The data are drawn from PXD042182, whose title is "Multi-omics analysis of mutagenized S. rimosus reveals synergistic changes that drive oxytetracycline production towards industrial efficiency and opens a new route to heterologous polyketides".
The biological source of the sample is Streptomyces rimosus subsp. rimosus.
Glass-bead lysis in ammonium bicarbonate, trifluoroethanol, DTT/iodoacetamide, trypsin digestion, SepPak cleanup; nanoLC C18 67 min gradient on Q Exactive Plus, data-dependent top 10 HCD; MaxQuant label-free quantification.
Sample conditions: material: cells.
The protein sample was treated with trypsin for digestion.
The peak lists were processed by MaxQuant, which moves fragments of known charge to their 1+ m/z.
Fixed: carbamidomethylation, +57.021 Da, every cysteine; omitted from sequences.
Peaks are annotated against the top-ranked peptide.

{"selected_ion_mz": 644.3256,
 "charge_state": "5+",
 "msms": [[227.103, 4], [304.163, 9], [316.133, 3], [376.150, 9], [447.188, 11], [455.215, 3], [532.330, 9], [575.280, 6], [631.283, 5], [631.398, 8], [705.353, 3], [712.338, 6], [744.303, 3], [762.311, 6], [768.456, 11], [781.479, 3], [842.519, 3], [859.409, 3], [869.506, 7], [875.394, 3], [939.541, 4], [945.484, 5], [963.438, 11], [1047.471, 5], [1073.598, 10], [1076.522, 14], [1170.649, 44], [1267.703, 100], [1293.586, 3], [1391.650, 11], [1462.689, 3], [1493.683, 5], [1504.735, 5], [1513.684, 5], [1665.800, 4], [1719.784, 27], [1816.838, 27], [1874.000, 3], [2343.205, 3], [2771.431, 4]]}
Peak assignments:
m/z 532.330: y(4)
m/z 631.398: y(5) +V
m/z 768.456: y(6) +H
m/z 869.506: y(7) +T
m/z 1073.598: y(9) +GF
m/z 1170.649: y(10) +P
m/z 1267.703: y(11) +P
m/z 2343.205: y(20)
m/z 2771.431: y(24)
m/z 376.150: b(3) +DPY
m/z 447.188: b(4) +A
m/z 762.311: b(7) +PSM
m/z 875.394: b(8) +I
m/z 744.303: b(7)-H2O
m/z 316.133: internal PSM
First choice: DPYAPSMIMVTHHVEEIPPGFTHVLMIR
Reliability: 90%
PTMs: none; Theoretical neutral mass: 3216.5923 Da; Precursor mass error: -0.2 ppm; Cleavages seen: 11 of 27; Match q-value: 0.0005; Protein match: ABC transporter ATP-binding protein YlmA (ylmA2, A0ABY3Z927); Location: 198-225